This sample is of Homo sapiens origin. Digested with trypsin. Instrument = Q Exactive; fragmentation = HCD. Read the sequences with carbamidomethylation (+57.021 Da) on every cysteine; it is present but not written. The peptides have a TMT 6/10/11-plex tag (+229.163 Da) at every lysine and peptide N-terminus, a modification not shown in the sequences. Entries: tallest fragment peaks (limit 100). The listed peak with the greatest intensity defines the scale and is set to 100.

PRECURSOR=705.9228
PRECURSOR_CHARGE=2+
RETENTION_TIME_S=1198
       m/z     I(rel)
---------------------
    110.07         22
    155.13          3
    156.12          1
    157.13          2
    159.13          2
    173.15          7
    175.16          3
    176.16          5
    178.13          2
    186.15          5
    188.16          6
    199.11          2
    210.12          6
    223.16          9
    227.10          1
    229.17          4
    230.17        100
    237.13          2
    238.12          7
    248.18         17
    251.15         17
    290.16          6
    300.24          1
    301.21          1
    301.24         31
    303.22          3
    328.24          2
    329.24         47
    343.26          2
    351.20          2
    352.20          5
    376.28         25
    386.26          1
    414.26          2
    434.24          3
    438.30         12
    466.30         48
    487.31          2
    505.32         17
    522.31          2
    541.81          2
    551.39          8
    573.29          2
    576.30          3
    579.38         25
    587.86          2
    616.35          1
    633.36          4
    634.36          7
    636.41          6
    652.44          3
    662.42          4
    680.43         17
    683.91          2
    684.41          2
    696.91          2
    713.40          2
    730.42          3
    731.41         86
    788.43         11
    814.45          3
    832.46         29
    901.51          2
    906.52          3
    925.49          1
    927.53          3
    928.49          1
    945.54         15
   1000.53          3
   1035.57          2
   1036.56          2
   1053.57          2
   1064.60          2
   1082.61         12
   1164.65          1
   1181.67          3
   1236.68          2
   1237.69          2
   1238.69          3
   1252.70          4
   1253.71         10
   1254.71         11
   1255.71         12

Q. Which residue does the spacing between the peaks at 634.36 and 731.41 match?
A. The interval measures 97.05 and matches proline (P), residue mass 97.05.

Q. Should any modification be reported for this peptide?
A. None.

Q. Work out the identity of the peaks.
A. 376.28 = y1 | 505.32 = y2 | 634.36 = y3 | 731.41 = y4 | 832.46 = y5 | 945.54 = y6 | 1082.61 = y7 | 541.81 = y7^2 | 329.24 = b1 | 466.30 = b2 | 579.38 = b3 | 680.43 = b4 | 906.52 = b6 | 1035.57 = b7 | 487.31 = y2-18 | 616.35 = y3-18 | 713.40 = y4-18 | 814.45 = y5-18 | 927.53 = y6-18 | 1064.60 = y7-18 | 662.42 = b4-18 | 301.24 = a1 | 438.30 = a2 | 551.39 = a3 | 652.44 = a4 | 696.91 = parent-18^2 | 199.11 = int. TP | 223.16 = int. HL-28 | 227.10 = int. PE | 251.15 = int. HL | 352.20 = int. HLT | 110.07 = Imm-H | 230.17 = intact tag | 1036.56 = b7 M+1

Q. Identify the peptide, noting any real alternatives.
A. VHLTPEEK
Probability: 0.99
Also possible: -

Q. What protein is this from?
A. Hemoglobin subunit delta (HBD, P02042), residues 2 to 9; the same sequence is also encoded elsewhere (other genes: 1).